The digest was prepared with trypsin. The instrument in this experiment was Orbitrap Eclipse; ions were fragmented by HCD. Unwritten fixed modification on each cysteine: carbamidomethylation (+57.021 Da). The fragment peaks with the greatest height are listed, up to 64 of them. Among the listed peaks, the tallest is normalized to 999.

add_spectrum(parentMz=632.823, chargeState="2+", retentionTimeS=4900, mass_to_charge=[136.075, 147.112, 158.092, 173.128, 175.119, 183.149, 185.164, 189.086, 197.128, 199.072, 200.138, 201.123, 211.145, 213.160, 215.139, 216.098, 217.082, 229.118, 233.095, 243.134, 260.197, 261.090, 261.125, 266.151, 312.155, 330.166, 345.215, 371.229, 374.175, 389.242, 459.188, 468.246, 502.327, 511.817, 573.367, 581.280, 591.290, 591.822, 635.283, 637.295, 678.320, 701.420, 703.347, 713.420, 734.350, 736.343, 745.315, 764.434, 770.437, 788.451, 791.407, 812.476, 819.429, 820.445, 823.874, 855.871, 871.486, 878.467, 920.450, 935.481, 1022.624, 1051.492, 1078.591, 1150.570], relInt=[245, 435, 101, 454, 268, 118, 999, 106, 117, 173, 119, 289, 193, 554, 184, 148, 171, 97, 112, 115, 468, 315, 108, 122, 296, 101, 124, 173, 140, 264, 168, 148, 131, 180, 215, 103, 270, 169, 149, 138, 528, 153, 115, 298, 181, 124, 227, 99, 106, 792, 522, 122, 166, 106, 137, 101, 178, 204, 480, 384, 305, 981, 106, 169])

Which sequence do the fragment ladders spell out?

Neutral mass 1263.631 Da (precursor m/z 632.823, 2+).

y series, C-terminal residue first, counted from water plus a proton (19.018):
y1 147.112: +128.094 = K
y2 260.197: +113.085 = L/I
y3 389.242: +129.045 = E
y4 502.327: +113.085 = L/I
y5 573.367: +71.040 = A
y6 701.420: +128.053 = Q
y7 788.451: +87.031 = S
y8 935.481: +147.030 = M(+15.99)
From the last y ion up to MH+: 329.16 = a gap that this step does not resolve

The b series goes from the N-terminus, and its starting value is a proton (1.007):
b2 217.082: +216.075 = maybe D + T, or E + S; order not shown
b3 330.166: +113.084 = L/I

Putting the steps together: (216.075 Da)LM(+15.99)SQALELK. This is not a full sequence. L is written for L/I.

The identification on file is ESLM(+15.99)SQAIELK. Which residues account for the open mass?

Gap 216.075 -> ES (216.075)
Total: 1263.638 Da calculated, 1263.631 Da from the precursor.

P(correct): 0.99
Peak labels: 147.11 is y1, 260.20 is y2, 389.24 is y3, 502.33 is y4, 573.37 is y5, 701.42 is y6, 788.45 is y7, 935.48 is y8, 468.25 is y8++, 217.08 is b2, 330.17 is b3, 371.23 is y3-H2O, 770.44 is y7-H2O, 871.49 is y8-CH4SO, 199.07 is b2-H2O, 312.16 is b3-H2O, 459.19 is b4-H2O, 745.32 is b7-H2O, 189.09 is a2
Probable co-eluting peptide: LVMELSGEMVR, charge 2, m/z 632.32; its peaks: 175.12 is y1, 213.16 is b2, 591.29 is y5, 678.32 is y6, 791.41 is y7, 920.45 is y8, 1051.49 is y9